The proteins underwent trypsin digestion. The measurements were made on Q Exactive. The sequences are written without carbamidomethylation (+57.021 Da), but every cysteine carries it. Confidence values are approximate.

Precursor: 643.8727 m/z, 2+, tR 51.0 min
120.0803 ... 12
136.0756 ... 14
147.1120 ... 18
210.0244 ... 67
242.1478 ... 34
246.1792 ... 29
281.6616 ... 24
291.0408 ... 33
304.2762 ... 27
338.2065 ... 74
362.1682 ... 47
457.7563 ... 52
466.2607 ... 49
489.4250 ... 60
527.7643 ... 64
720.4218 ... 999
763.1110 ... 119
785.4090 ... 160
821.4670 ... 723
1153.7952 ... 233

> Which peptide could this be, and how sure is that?
[Gln->pyro-Glu]-QILQTPTYIVK
Confidence: 99%

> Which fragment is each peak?
136.0756  Y immonium
147.1120  y_1
242.1478  internal LQ
246.1792  y_2
338.2065  b_3
362.1682  internal PTY
466.2607  b_4
720.4218  y_6
821.4670  y_7

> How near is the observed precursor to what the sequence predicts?
The calculated m/z is 643.8714, so the error is +2.1 ppm.

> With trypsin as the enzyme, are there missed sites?
Count: 0.

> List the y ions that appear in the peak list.
y1, y2, y6 and y7.